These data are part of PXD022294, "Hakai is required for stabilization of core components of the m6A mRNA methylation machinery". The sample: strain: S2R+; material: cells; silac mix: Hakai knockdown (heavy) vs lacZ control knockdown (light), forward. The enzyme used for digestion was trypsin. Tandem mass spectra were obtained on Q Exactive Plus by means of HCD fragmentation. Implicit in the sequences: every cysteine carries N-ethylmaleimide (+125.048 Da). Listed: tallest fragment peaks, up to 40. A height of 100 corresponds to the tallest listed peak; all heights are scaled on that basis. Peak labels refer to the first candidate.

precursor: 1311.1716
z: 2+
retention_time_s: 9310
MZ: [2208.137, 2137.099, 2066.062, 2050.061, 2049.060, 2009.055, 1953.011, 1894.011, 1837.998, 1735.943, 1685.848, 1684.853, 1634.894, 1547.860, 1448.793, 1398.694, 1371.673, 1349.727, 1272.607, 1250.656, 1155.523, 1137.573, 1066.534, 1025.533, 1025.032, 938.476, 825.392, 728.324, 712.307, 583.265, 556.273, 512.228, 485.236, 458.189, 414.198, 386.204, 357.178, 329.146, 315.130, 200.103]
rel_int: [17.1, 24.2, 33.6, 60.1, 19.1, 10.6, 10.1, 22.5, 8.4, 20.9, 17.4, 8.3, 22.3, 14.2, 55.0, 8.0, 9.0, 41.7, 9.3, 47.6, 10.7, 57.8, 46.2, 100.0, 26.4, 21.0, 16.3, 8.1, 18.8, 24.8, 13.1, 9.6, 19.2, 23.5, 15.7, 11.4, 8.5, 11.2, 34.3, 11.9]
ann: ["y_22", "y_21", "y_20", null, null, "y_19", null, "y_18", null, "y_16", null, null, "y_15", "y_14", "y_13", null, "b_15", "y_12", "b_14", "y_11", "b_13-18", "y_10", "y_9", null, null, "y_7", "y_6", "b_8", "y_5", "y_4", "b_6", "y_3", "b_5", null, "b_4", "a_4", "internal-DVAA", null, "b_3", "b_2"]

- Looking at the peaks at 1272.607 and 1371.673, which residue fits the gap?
  Measured gap 99.066 versus residue mass 99.068: a match to valine (V).

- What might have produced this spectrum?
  {"AQDVAAGDGTTSVVVIAGALLEACEK[Label:13C(6)15N(2)]": "firm, 99%"}

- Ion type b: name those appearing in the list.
  b2, b3, b4, b5, b6, b8, b14 and b15.